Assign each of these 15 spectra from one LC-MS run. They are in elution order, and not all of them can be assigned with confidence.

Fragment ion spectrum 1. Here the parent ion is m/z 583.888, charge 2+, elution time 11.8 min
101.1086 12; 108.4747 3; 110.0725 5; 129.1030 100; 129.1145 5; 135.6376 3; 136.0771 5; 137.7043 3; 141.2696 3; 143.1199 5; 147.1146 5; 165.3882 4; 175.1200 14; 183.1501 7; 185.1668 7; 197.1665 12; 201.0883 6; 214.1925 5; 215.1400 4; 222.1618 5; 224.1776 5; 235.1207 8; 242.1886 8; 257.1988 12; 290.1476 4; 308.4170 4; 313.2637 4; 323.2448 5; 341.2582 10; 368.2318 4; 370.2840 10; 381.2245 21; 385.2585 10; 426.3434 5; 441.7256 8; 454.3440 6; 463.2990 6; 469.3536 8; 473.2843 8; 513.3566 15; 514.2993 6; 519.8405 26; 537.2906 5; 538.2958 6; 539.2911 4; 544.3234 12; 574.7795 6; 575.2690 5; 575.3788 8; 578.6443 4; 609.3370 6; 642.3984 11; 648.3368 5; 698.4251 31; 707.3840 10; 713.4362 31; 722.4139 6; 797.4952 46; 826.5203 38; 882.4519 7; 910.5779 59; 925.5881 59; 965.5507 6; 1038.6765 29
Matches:
* KKIVLAEPIR	0.99
Source protein: Large ribosomal subunit protein bL9 (rplI, A0A4P6HLC9)
Observed mass: 1165.761 Da
Ions assigned: 910.5779: y8; 797.4952: y7; 698.4251: y6; 1038.6765: y9; 519.8405: y9²⁺; 175.1200: y1; 101.1086: a1; 257.1988: b2; 385.2585: y3; 370.2840: b3; 341.2582: internal-KIV; 575.3788: prec-NH3²⁺; 469.3536: b4; 454.3440: internal-KIVL; 514.2993: y4; 129.1145: immonium R; 368.2318: y3-NH3

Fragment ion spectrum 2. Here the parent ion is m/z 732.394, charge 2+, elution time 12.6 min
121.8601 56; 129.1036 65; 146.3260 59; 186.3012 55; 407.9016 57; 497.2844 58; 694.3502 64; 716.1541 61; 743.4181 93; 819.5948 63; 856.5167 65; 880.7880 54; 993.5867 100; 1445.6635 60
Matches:
* AEAAGAHIIQVNNR	0.60
Observed mass: 1462.773 Da
Ions assigned: 743.4181: y6; 856.5167: y7; 497.2844: y8²⁺

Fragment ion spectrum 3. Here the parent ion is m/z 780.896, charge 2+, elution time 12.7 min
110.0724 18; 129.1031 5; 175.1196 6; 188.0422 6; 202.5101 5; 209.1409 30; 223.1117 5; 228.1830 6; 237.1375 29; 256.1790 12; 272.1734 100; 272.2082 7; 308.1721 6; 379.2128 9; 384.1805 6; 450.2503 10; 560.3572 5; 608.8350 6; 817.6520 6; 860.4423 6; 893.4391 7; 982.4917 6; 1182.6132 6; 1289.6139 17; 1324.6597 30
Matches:
* HVAAAEGEAGLAPDPR	0.90
Source protein: DUF448 domain-containing protein (C3Y92_06345, A0A4P6HZM4)
Observed mass: 1559.777 Da
Ions assigned: 272.1734: y2; 1324.6597: y14; 209.1409: a2; 237.1375: b2; 110.0724: immonium H; 1289.6139: b14; 450.2503: b5; 379.2128: b4; 308.1721: b3; 982.4917: y10; 175.1196: y1

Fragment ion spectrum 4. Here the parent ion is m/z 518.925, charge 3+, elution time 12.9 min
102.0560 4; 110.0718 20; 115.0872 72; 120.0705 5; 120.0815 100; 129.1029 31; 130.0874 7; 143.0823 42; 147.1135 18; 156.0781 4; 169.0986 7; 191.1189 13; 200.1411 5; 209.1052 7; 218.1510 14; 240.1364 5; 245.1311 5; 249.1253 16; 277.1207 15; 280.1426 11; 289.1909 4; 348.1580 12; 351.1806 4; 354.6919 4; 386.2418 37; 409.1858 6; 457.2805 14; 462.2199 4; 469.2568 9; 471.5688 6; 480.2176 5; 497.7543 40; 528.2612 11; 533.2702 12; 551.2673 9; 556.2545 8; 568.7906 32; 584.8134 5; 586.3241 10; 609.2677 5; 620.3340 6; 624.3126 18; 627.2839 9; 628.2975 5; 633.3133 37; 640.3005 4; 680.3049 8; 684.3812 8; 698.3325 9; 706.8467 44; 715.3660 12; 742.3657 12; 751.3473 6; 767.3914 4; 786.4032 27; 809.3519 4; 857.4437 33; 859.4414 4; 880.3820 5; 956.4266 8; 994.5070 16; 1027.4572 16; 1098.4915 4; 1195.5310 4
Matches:
* AAFEAAHAAEEAPAAK	0.99
Source protein: Fumarate hydratase (C3Y92_04755, A0A4P6HYZ6)
Observed mass: 1553.753 Da
Ions assigned: 120.0815: immonium F; 115.0872: a2; 706.8467: y14²⁺; 143.0823: b2; 497.7543: y10²⁺; 633.3133: y13²⁺; 386.2418: y4; 857.4437: y9; 568.7906: y12²⁺; 129.1029: y1-H2O; 786.4032: y8; 110.0718: immonium H; 147.1135: y1; 624.3126: y13-H2O²⁺; 249.1253: internal-FE-CO; 994.5070: y10; 277.1207: internal-FE; 218.1510: y2; 457.2805: y5; 715.3660: y7; 742.3657: y15²⁺; 533.2702: y11²⁺; 348.1580: internal-AFE; 280.1426: internal-AAH; 586.3241: y6; 698.3325: b7; 169.0986: internal-AP; 130.0874: y1-NH3; 209.1052: internal-AH; 471.5688: y14³⁺; 409.1858: internal-EAAH; 200.1411: y2-H2O; 240.1364: internal-APA; 351.1806: internal-AAHA; 1098.4915: b11; 102.0560: immonium E; 289.1909: y3

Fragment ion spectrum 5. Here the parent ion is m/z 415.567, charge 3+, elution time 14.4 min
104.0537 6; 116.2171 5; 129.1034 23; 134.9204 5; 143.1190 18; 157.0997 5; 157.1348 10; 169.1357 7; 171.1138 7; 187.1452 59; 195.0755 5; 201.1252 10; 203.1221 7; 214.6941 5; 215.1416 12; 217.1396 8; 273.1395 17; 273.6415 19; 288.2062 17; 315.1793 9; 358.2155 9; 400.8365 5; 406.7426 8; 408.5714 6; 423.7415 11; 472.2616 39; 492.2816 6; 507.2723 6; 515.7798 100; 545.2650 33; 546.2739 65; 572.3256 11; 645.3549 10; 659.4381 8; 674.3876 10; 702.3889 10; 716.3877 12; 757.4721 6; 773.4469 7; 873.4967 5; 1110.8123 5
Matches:
* TLSPMTSVRPR	0.99
Source protein: Molybdopterin oxidoreductase (C3Y92_08230, A0A4P6HPV8)
Observed mass: 1243.679 Da
Ions assigned: 515.7798: y9²⁺; 187.1452: a2; 472.2616: y8²⁺; 215.1416: b2; 423.7415: y7²⁺; 572.3256: y10²⁺; 201.1252: internal-LS; 358.2155: y6²⁺; 315.1793: y8³⁺; 104.0537: immonium M; 507.2723: y9-NH3²⁺

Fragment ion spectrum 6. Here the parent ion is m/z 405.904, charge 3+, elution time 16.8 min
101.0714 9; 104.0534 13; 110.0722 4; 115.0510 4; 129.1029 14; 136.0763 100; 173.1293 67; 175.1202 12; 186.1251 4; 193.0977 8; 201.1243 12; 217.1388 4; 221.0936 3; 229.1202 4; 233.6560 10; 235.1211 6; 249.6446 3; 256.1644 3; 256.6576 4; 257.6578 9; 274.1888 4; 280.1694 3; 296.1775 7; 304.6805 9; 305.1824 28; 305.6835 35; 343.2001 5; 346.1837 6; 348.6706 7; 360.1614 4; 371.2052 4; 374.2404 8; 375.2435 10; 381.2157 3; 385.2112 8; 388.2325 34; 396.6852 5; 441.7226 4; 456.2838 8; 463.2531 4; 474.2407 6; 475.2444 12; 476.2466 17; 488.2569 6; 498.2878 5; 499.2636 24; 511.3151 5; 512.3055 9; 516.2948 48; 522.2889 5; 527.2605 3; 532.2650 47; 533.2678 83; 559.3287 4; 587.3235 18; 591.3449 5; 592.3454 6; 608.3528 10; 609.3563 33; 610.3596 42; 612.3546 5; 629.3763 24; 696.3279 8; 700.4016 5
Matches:
* VKDIMLQNVR	0.99
Source protein: Zinc finger/thioredoxin putative domain-containing protein (C3Y92_10140, A0A4P6HLJ9)
Observed mass: 1214.690 Da
Ions assigned: 516.2948: y4; 388.2325: y3; 499.2636: y4-NH3; 629.3763: y5; 587.3235: b5; 104.0534: immonium M; 175.1202: y1; 608.3528: prec²⁺; 101.0714: immonium Q; 456.2838: b4; 488.2569: internal-KDIM; 612.3546: y5-NH3; 343.2001: b3; 274.1888: y2; 559.3287: a5; 371.2052: y3-NH3; 360.1614: internal-DIM

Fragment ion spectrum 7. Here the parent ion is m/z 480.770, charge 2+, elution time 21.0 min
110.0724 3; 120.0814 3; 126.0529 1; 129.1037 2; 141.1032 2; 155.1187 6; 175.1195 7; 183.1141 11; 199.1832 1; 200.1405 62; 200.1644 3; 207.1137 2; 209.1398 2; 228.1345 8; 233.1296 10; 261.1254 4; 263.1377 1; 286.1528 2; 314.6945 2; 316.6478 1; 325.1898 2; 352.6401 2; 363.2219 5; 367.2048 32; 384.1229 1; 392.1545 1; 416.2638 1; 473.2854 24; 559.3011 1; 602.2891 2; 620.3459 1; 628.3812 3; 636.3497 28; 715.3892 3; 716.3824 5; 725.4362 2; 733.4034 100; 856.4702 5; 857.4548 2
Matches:
* NLPYGLQR	0.99
Source protein: ABC transporter ATP-binding protein (C3Y92_19650, A0A4V0YRC6)
Observed mass: 959.525 Da
Ions assigned: 733.4034: y6; 200.1405: a2; 367.2048: y6²⁺; 636.3497: y5; 473.2854: y4; 233.1296: internal-PY-CO; 228.1345: b2; 175.1195: y1; 716.3824: y6-NH3; 261.1254: internal-PY; 286.1528: y2-NH3; 325.1898: b3; 416.2638: y3

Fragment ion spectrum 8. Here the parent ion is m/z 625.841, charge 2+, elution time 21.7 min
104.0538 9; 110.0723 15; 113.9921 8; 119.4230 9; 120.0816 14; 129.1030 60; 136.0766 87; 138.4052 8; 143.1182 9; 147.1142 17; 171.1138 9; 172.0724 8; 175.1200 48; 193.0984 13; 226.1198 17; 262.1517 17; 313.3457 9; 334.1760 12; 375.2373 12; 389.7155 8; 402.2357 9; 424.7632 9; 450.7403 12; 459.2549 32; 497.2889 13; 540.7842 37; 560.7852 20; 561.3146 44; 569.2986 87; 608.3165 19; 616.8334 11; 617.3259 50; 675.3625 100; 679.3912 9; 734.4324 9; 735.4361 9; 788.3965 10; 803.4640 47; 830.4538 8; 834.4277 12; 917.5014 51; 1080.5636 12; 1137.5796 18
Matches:
* LGYNKNWLSR	0.99
Source protein: Small ribosomal subunit protein uS3 (rpsC, A0A4P6HMI5)
Observed mass: 1249.667 Da
Ions assigned: 675.3625: y5; 136.0766: immonium Y; 569.2986: y9²⁺; 917.5014: y7; 617.3259: prec-NH3²⁺; 175.1200: y1; 803.4640: y6; 561.3146: y4; 540.7842: y8²⁺; 459.2549: y7²⁺; 560.7852: y9-NH3²⁺; 1137.5796: y9; 262.1517: y2; 450.7403: y7-NH3²⁺; 1080.5636: y8; 334.1760: b3; 375.2373: y3; 616.8334: prec-H2O²⁺; 171.1138: b2; 402.2357: y6²⁺; 143.1182: a2

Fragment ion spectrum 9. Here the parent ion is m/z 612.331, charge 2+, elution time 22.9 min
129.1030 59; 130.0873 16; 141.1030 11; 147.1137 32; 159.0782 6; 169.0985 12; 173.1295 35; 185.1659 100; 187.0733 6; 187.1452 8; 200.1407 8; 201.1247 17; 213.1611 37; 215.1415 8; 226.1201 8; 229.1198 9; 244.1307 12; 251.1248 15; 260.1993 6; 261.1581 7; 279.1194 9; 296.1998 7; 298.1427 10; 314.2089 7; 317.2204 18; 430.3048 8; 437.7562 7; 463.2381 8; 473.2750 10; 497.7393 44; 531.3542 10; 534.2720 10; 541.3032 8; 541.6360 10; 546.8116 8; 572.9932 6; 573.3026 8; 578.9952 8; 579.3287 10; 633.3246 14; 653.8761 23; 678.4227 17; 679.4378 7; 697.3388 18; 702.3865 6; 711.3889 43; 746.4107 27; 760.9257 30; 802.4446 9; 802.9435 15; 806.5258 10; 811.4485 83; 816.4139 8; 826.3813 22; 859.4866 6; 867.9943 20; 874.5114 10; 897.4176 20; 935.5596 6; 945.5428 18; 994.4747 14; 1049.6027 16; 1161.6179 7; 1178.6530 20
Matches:
* MFAKLESLER	0.90
Source protein: Peptide chain release factor 1 (prfA, A0A4P6HP45)
Observed mass: 1222.647 Da
Ions assigned: 746.4107: y6; 945.5428: y8; 251.1248: a2; 633.3246: y5; 473.2750: y8²⁺; 874.5114: y7; 279.1194: b2; 546.8116: y9²⁺; 437.7562: y7²⁺
Probably co-isolated: VLTVDKENEKFTLGIK (3+), giving 147.1137: y1; 213.1611: b2; 260.1993: y2; 314.2089: b3; 317.2204: y3; 430.3048: y4; 531.3542: y5; 678.4227: y6; 935.5596: y8; 1049.6027: y9; 1178.6530: y10

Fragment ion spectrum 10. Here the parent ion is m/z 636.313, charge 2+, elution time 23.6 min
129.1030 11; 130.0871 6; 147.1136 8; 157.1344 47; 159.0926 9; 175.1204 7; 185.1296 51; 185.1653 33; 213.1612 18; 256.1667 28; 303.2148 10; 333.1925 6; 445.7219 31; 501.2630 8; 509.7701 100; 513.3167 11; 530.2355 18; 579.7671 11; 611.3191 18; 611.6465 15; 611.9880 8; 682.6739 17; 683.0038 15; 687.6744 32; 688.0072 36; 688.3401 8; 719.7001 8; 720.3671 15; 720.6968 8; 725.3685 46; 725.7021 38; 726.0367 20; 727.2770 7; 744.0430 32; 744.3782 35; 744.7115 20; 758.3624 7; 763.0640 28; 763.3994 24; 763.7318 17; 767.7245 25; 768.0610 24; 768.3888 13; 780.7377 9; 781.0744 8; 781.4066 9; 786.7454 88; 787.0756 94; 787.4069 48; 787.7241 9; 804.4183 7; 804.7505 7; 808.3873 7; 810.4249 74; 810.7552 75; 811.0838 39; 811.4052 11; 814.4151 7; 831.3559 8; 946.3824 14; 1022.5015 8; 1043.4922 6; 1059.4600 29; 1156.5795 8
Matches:
* IVLDHDDMWK	0.90
Source protein: Glycosyl transferase (C3Y92_01140, A0A4P6HHF6)
Observed mass: 1270.611 Da
Ions assigned: 185.1653: a2; 1059.4600: y8; 213.1612: b2; 530.2355: y8²⁺; 946.3824: y7; 129.1030: y1-H2O; 579.7671: y9²⁺; 159.0926: immonium W; 831.3559: y6; 147.1136: y1; 808.3873: b7; 130.0871: y1-NH3; 333.1925: y2

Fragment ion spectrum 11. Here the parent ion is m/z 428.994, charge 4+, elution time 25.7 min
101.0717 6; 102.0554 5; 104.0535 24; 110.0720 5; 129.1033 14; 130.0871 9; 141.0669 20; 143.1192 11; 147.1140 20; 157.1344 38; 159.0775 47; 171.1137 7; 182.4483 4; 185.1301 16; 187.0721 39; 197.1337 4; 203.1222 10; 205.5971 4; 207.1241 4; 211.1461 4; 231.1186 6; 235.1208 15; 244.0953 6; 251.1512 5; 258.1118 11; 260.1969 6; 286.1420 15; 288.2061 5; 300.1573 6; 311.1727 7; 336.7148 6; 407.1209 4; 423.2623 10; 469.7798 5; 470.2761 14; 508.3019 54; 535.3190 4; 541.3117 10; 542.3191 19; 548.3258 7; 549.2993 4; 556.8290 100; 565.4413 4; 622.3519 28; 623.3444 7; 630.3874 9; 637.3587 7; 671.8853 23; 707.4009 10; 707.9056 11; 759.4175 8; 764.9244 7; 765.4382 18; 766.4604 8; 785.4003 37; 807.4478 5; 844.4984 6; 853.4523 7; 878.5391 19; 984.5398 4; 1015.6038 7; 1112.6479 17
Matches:
* LADAVMPHLKVDYIK	0.99
Source protein: Lon protease (lon, A0A4P6HRY7)
Observed mass: 1711.947 Da
Ions assigned: 556.8290: y9²⁺; 508.3019: y8²⁺; 159.0775: internal-AD-CO; 187.0721: internal-AD; 157.1344: a2; 622.3519: y10²⁺; 104.0535: immonium M; 671.8853: y11²⁺; 147.1140: y1; 878.5391: y7; 1112.6479: y9; 185.1301: b2; 286.1420: internal-DAV; 235.1208: internal-PH; 129.1033: y1-H2O; 143.1192: internal-AV-CO; 707.9056: y12²⁺ isotope; 258.1118: internal-ADA; 423.2623: y3; 707.4009: y12²⁺; 203.1222: internal-VM-CO; 130.0871: y1-NH3; 637.3587: y5; 171.1137: internal-AV; 1015.6038: y8; 764.9244: y13²⁺; 548.3258: y9-NH3²⁺; 300.1573: b3; 260.1969: y2; 231.1186: internal-VM; 110.0720: immonium H; 251.1512: internal-HL; 207.1241: internal-PH-CO

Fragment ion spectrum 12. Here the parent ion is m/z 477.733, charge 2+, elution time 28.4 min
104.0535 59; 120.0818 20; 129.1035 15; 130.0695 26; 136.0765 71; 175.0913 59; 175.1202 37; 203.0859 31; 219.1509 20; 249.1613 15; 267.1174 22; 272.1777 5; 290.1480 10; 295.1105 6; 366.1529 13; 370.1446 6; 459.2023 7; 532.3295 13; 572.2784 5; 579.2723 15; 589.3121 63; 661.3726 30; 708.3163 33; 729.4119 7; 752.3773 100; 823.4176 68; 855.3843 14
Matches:
* MAYLWDR	0.99
Source protein: Peptidase M16 (C3Y92_01585, A0A4P6HFW0)
Observed mass: 953.451 Da
Ions assigned: 752.3773: y5; 136.0765: immonium Y; 823.4176: y6; 589.3121: y4; 175.0913: a2; 104.0535: immonium M; 175.1202: y1; 203.0859: b2; 366.1529: b3; 290.1480: y2; 459.2023: y3-NH3; 572.2784: y4-NH3

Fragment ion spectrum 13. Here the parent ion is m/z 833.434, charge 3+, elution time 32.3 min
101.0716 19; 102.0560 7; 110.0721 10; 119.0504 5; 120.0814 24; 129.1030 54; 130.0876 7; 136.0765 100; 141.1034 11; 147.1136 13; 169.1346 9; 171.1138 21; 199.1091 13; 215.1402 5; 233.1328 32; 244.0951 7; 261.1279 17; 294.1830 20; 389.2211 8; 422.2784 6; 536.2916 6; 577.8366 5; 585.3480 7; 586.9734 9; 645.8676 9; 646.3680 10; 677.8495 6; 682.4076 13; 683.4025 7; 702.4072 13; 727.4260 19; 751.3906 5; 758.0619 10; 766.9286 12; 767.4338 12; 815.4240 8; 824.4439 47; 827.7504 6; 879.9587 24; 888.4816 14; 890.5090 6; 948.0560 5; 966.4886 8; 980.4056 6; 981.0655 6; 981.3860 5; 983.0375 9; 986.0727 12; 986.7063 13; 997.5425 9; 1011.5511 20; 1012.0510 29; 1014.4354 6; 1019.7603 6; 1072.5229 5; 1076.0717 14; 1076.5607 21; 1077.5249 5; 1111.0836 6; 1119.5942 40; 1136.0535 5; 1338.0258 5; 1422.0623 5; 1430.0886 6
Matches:
* M(ox)LSEGGEIPDHFGRDEVLVILR	0.90
Source protein: sulfate adenylyltransferase (sat, A0A4P6HMC6)
Observed mass: 2497.280 Da
Ions assigned: 824.4439: y14-H2O²⁺; 1119.5942: y20²⁺; 233.1328: a2; 1012.0510: y18²⁺ isotope; 120.0814: immonium F; 1011.5511: y18²⁺; 727.4260: y12²⁺; 261.1279: b2; 1076.0717: y19²⁺; 110.0721: immonium H; 983.0375: y17²⁺; 585.3480: y10²⁺; 102.0560: immonium E; 244.0951: internal-EGG; 827.7504: prec-NH3³⁺; 1111.0836: y20-NH3²⁺

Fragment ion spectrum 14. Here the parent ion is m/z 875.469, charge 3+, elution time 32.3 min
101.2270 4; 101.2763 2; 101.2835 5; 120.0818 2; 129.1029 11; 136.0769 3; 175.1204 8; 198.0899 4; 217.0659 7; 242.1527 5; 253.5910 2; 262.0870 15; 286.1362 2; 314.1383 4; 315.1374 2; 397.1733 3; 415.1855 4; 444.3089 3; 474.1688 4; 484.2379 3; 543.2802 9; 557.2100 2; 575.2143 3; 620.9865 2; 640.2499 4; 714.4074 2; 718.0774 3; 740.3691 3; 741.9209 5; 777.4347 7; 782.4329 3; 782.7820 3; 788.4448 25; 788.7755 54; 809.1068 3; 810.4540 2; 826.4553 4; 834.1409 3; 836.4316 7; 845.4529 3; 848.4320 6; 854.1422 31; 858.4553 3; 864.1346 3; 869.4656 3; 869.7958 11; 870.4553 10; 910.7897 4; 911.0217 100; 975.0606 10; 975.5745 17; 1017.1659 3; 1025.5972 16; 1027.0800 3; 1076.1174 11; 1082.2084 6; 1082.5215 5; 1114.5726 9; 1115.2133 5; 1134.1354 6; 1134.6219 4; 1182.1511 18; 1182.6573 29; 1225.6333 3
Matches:
* M(ox)NPDTTKPAVAPGSLEEALLEIRR	0.90
Source protein: Bifunctional chorismate mutase/prephenate dehydratase (C3Y92_17730, A0A4P6HPF5)
Observed mass: 2623.385 Da
Ions assigned: 911.0217: y17²⁺; 788.7755: y22³⁺ isotope; 1182.6573: y22²⁺ isotope; 788.4448: y22³⁺; 1182.1511: y22²⁺; 1025.5972: y19²⁺; 262.0870: b2; 1076.1174: y20²⁺; 869.7958: prec-NH3³⁺; 975.0606: y18²⁺; 543.2802: internal-PDTTK; 175.1204: y1; 777.4347: y14²⁺; 1082.5215: b21-NH3²⁺; 741.9209: y13²⁺; 242.1527: internal-AVA; 415.1855: internal-PDTT; 314.1383: internal-PDT; 826.4553: y23³⁺; 474.1688: b4; 198.0899: b2-CH4SO; 869.4656: prec-H2O³⁺; 575.2143: b5; 1225.6333: b23²⁺; 444.3089: y3; 740.3691: b15-NH3²⁺; 557.2100: b5-H2O

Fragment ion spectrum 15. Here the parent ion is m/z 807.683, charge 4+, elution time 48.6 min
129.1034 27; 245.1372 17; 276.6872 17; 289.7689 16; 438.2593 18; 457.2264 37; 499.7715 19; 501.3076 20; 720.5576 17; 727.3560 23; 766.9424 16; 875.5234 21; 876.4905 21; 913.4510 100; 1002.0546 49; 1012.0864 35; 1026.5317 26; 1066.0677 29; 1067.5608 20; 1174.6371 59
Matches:
* EGLREAAADLAEGADILMVKPAMPYLDVLR	0.60
Observed mass: 3226.703 Da
Ions assigned: 913.4510: b9; 1174.6371: y10; 457.2264: b9²⁺; 1066.0677: y19²⁺; 1026.5317: b10; 875.5234: y7; 1067.5608: b21-NH3²⁺; 438.2593: y7²⁺; 766.9424: y13²⁺

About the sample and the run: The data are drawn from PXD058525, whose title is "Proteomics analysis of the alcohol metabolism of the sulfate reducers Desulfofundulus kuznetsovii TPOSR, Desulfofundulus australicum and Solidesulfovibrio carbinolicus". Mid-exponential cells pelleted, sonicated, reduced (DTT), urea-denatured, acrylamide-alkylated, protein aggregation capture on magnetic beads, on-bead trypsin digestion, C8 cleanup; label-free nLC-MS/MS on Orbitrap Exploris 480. Recorded for this sample: material: cells; genotype: wild type; treatment: electron donor: ethanol; dose: 20 mM; medium: sulfate basal medium with cobalt and vitamin B12; time: mid-exponential phase. enzyme=trypsin. Spectra were acquired by HCD fragmentation; the instrument was Orbitrap Exploris 480.